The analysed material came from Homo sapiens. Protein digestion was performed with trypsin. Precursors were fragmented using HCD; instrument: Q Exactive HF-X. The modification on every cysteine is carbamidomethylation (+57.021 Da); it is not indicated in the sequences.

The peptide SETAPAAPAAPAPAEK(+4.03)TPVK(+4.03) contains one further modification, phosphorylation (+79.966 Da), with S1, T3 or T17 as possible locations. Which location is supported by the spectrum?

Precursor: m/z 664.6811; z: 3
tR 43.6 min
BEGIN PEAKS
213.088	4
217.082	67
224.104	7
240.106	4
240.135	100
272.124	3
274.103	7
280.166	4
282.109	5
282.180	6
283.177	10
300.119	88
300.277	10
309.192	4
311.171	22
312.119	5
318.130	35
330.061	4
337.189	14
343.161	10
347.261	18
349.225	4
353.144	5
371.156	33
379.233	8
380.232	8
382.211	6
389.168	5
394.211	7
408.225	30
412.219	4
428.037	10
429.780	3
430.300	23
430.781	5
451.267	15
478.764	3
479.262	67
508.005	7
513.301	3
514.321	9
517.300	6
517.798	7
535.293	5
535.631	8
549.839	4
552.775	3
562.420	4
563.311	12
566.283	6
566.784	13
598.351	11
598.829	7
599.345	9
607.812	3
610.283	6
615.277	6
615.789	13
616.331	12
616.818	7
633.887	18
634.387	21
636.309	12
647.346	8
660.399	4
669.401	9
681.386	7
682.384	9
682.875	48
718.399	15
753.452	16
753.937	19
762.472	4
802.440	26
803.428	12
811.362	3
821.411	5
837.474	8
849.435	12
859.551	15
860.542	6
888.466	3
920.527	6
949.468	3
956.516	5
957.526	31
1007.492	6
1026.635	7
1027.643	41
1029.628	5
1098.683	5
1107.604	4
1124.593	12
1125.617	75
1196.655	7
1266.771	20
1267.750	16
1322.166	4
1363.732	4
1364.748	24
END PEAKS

Compatible with y8^2 at 479.262, y13^2 at 682.875 and y10 at 1125.617: T17. Not compatible: T3. The ions b2 at 217.082, y8^2 at 479.262 and y10 at 1125.617 fit T17 and not S1. It is on T17, making the peptide SETAPAAPAAPAPAEK(+4.03)T(+79.97)PVK(+4.03).

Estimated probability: 99%
Labelled peaks: y3 at 347.261, y5 at 660.399, y8 at 957.526, y8^2 at 479.262, y10 at 1125.617, y10^2 at 563.311, y11 at 1196.655, y11^2 at 598.829, y13 at 1364.748, y13^2 at 682.875, y14^2 at 718.399, y16^2 at 802.440, b2 at 217.082, b3 at 318.130, b4 at 389.168, y4-98 at 430.300, y5-98 at 562.420, y8-98 at 859.551, y10-98 at 1027.643, y10-18 at 1107.604, y10-98^2 at 514.321, y11-98 at 1098.683, y11-98^2 at 549.839, y13-98 at 1266.771, y13-98^2 at 633.887, y14-98^2 at 669.401, y16-98^2 at 753.452, b3-18 at 300.119, b4-18 at 371.156, b7-18 at 610.283, int APA at 240.135, int APAA at 311.171, int PAAP at 337.189, int PAAPA at 408.225, int PAPAEK(+4.03) at 598.351, y13-98^2 13C at 634.387